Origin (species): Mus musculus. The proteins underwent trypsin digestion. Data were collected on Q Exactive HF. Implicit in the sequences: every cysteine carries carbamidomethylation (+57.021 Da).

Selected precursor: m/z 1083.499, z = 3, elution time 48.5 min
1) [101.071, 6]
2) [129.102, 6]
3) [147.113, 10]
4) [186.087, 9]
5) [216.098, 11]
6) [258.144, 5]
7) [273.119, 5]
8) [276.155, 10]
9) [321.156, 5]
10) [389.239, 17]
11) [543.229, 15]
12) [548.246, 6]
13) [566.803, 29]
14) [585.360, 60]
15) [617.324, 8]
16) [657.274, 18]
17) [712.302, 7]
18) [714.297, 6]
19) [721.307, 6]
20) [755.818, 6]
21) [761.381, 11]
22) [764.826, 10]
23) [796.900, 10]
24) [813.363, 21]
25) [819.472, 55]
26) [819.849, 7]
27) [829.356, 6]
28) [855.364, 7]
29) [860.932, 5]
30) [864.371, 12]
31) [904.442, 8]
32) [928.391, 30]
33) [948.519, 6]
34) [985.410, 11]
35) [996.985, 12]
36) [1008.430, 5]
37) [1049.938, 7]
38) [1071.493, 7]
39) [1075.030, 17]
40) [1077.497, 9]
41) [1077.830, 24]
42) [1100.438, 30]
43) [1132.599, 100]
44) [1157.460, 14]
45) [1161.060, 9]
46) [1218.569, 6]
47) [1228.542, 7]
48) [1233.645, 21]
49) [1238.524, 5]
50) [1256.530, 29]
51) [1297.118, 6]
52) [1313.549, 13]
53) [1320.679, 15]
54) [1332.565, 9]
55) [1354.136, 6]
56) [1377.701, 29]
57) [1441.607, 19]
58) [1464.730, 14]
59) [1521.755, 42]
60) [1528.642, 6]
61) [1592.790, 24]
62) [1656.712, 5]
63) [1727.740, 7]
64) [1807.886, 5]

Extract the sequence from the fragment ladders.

The 3+ precursor ion, m/z 1083.499, has neutral mass 3247.475 Da.

The y-ion series, read from the C-terminus, with a start of 19.018 (water plus a proton):
y1 147.113: +128.095 = K
y2 276.155: +129.042 = E
y3 389.239: +113.084 = L/I
y5 585.360: +196.121 = a gap that may be P + V (this step gives no order)
y7 819.472: +234.112 = a gap that may be A + Y, or F + S, or H + P (this step gives no order)
y8 948.519: +129.047 = E
y10 1132.599: +184.080 = a gap that may be P + S (this step gives no order)
y11 1233.645: +101.046 = T
y12 1320.679: +87.034 = S
y13 1377.701: +57.022 = G
y14 1464.730: +87.029 = S
y15 1521.755: +57.025 = G
y16 1592.790: +71.035 = A
y18 1807.886: +215.096 = a gap that may be N + T, or Q + S (this step gives no order)
From the final y ion to the full peptide (MH+): 1440.60 = residues not identified by this step

With a proton (1.007) as the starting point, the b ladder from the N-terminus reads:
b? 543.229: +542.222 = residues not identified by this step
b? 657.274: +114.045 = N
b? 714.297: +57.023 = G
b? 813.363: +99.066 = V
b? 928.391: +115.028 = D
b? 985.410: +57.019 = G
b? 1100.438: +115.028 = possibly D
b? 1157.460: +57.022 = G
b? 1256.530: +99.070 = V
b? 1313.549: +57.019 = G
b? 1441.607: +128.058 = Q
b? 1528.642: +87.035 = S
b? 1656.712: +128.070 = Q
b? 1727.740: +71.028 = A

From these steps alone: <gap 542.222>NGVDG<gap 115.028>GVGQSQAGSGST<gap 184.080>E<gap 234.112><gap 196.121>LEK. Mass does not tell L from I, so L stands for either.

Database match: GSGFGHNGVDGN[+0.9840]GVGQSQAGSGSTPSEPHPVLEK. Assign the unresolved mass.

The gap of 542.222 is GSGFGH, calculated 542.224.
The gap of 115.028 is N[+0.9840], calculated 115.027.
The gap of 184.080 is PS, calculated 184.085.
The gap of 234.112 is PH, calculated 234.112.
The gap of 196.121 is PV, calculated 196.121.
Calculated mass 3247.477 Da; observed 3247.475 Da.

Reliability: confident, 99%
Peak identities:
- Imm-Q, 101.07
- y1-H2O, 129.10
- y1, 147.11
- int GQ, 186.09
- int QS, 216.10
- y2-H2O, 258.14
- int GQS, 273.12
- y2, 276.16
- y3, 389.24
- b6, 543.23
- int PSEPH, 548.25
- y10++, 566.80
- y5, 585.36
- y11++, 617.32
- b7, 657.27
- b16-H2O++, 712.30
- b8, 714.30
- b16++, 721.31
- b17-H2O++, 755.82
- y15++, 761.38
- b17++, 764.83
- y16++, 796.90
- b9, 813.36
- y7, 819.47
- b18-H2O++, 819.85
- b19-H2O++, 855.36
- y17++, 860.93
- b19++, 864.37
- y18++, 904.44
- b10, 928.39
- y8, 948.52
- b11, 985.41
- y20++, 996.99
- b23++, 1008.43
- b24-H2O++, 1049.94
- y22++, 1075.03
- parent-H2O+++, 1077.50
- parent-NH3+++, 1077.83
- b12, 1100.44
- y10, 1132.60
- b13, 1157.46
- y24++, 1161.06
- y25++, 1218.57
- a14, 1228.54
- y11, 1233.65
- b14-H2O, 1238.52
- b14, 1256.53
- b15, 1313.55
- y12, 1320.68
- b29++, 1332.57
- y13, 1377.70
- b16, 1441.61
- y14, 1464.73
- y15, 1521.76
- b17, 1528.64
- y16, 1592.79
- b18, 1656.71
- b19, 1727.74
- y18, 1807.89